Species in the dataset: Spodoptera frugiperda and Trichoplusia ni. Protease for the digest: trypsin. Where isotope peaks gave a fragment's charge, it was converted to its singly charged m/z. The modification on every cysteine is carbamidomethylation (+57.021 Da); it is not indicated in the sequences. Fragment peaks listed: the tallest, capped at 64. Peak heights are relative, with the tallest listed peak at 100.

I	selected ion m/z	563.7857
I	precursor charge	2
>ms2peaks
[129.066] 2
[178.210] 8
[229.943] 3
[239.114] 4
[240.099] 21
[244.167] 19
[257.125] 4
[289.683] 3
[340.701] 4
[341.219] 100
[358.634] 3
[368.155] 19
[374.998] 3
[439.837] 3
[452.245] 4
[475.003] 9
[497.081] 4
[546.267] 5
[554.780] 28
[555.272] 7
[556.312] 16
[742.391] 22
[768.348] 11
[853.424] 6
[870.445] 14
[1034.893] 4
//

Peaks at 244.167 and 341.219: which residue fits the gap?
A gap of 97.052 fits proline (P), residue mass 97.053.

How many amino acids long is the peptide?
Its length is 9 residues.

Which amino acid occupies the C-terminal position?
Lysine (K)

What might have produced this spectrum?
QQQWSQPPK
Est. probability: 0.99

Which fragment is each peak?
244.167 (y2 +PK); 341.219 (y3 +P); 556.312 (y5 +SQ); 742.391 (y6 +W); 870.445 (y7 +Q); 257.125 (b2 +QQ); 452.245 (y4-NH3); 853.424 (y7-NH3); 239.114 (b2-H2O); 240.099 (b2-NH3); 368.155 (b3-NH3); 768.348 (b6-H2O); 554.780 (prec-H2O(2+)); 555.272 (prec-NH3(2+))

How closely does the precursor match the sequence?
The m/z should be 563.7856 in theory, so the error is +0.1 ppm.

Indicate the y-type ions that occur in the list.
y2, y3, y5, y6 and y7.